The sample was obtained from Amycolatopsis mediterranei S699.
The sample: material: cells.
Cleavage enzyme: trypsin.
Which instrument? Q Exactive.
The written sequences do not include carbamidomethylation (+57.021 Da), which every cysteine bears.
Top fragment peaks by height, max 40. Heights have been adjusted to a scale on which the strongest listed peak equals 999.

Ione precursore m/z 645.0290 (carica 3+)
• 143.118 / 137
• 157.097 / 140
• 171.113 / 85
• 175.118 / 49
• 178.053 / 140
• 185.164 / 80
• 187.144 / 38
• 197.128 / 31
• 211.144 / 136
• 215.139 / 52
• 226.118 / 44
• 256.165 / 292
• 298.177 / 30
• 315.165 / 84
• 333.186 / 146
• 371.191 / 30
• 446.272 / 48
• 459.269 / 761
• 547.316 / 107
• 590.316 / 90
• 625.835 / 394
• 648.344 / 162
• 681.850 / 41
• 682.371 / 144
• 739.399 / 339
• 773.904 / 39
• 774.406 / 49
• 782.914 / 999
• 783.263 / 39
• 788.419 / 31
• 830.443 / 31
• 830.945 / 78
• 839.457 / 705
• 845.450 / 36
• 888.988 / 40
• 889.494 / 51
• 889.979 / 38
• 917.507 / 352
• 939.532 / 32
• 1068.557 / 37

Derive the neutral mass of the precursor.
1932.065 Da, calculated as (m/z − 1.00728) × 3.

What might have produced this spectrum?
VGVLSNIAFDIRPAFTGR
ID confidence: 0.99

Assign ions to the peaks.
  782.914 y14 2+
  459.269 y8 2+
  839.457 y15 2+
  625.835 y11 2+
  917.507 y17 2+
  739.399 y13 2+
  256.165 b3
  648.344 y6
  333.186 y3
  682.371 y12 2+
  157.097 b2
  590.316 y10 2+
  315.165 int(LSN)
  830.945 y15-NH3 2+
  889.494 y16 2+ isotope
  774.406 y14-NH3 2+
  175.118 y1
  888.988 y16 2+
  773.904 y14-H2O 2+
  830.443 y15-H2O 2+

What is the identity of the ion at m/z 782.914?
m/z 782.914 is identified as y14 2+, representing the last 14 residues (SNIAFDIRPAFTGR), charge 2+.

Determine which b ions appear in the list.
b2 and b3.

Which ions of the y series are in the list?
y1, y3, y6, y8, y10, y11, y12, y13, y14, y15, y16 and y17.